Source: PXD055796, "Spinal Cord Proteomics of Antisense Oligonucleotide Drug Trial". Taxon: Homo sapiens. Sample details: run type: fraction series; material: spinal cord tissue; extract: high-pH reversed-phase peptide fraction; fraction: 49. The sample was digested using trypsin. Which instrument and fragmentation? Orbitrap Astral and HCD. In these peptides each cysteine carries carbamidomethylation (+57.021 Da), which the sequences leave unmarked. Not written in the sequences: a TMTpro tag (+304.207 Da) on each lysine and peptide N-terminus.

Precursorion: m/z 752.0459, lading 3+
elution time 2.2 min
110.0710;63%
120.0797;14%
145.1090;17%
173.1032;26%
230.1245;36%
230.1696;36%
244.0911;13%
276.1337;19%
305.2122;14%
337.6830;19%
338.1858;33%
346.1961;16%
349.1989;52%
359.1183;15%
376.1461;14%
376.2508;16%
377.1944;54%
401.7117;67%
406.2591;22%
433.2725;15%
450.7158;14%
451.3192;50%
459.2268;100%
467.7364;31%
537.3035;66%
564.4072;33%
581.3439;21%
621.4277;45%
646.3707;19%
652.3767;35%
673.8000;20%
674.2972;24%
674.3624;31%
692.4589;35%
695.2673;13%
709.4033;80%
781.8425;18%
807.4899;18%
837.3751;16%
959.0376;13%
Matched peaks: y1 at 451.3192 | y2 at 564.4072 | y3 at 621.4277 | y4 at 692.4589 | y5 at 807.4899 | b1 at 406.2591 | b2 at 537.3035 | b3 at 674.3624 | b3^2 at 337.6830 | b4^2 at 401.7117 | b5^2 at 459.2268 | b9^2 at 673.8000 | b11^2 at 781.8425 | b5-17^2 at 450.7158 | a3 at 646.3707 | internal QD at 244.0911 | imm. H at 110.0710 | whole tag at 305.2122 | b9^2 iso1 at 674.2972
Rank 1: TMHQDQEGDTDAGLK
ID confidence: very strong
Mods: only the fixed ones
Chemical formula: C81[13C]14H154N22[15N]4O34S
Monoisotopic mass: 2253.1193 Da
Cleavages seen: 11 of 14
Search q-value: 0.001
Termini: one end was not made by the enzyme
Residues whose order the peaks leave open: Q6-D9